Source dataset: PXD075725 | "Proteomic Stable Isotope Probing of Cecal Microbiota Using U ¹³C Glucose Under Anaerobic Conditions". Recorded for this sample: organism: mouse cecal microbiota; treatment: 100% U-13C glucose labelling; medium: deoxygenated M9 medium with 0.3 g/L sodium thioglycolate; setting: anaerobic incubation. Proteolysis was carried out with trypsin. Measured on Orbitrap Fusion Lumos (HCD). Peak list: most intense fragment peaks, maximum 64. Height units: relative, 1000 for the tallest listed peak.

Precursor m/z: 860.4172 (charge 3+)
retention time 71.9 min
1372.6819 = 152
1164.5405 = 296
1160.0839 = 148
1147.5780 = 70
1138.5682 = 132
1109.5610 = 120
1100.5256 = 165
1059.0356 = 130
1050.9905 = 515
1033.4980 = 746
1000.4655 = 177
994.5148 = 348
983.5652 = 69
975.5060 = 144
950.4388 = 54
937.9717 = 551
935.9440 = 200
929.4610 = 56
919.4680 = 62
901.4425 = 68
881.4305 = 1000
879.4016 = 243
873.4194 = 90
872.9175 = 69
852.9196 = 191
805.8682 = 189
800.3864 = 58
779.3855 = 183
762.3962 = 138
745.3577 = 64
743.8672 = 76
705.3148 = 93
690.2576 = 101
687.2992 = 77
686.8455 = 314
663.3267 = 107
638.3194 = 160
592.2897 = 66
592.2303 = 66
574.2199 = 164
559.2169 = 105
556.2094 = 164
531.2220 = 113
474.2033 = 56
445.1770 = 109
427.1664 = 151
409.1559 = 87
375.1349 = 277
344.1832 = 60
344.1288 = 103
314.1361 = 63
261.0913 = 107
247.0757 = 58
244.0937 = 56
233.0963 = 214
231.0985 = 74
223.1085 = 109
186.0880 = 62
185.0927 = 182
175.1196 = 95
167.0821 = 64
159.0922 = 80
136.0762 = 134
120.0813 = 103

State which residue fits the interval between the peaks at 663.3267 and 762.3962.
A gap of 99.0695 fits valine (V), residue mass 99.0684.

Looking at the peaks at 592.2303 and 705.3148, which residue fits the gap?
The spacing comes out at 113.0845. That corresponds to leucine or isoleucine (L/I), residue mass 113.0841.

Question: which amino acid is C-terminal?
Arginine, i.e. R.

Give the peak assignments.
175.1196 y1
592.2897 y5
663.3267 y6
762.3962 y7
975.5060 y9
1138.5682 y10
638.3194 y11^2
1372.6819 y12
686.8455 y12^2
743.8672 y13^2
779.3855 y14^2
852.9196 y15^2
881.4305 y16^2
937.9717 y17^2
994.5148 y18^2
1059.0356 y19^2
1109.5610 y20^2
1160.0839 y21^2
261.0913 b2
592.2303 b5
705.3148 b6
872.9175 y16-17^2
929.4610 y17-17^2
344.1288 b3-18
445.1770 b4-18
574.2199 b5-18
687.2992 b6-18
800.3864 b7-18
233.0963 a2
186.0880 int. AN
231.0985 int. TE
344.1832 int. TEL
120.0813 imm F
136.0762 imm Y
873.4194 y16-17^2 iso1

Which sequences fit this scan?
EMTTELLGFANPHYNVVAAQMSR, probability 99%

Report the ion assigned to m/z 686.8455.
The peak at m/z 686.8455 belongs to y12^2, i.e. the last 12 residues (PHYNVVAAQMSR), charge 2+.

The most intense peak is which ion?
Assignment for m/z 881.4305: y16^2, i.e. the last 16 residues (GFANPHYNVVAAQMSR), charge 2+.

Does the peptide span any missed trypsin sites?
None present.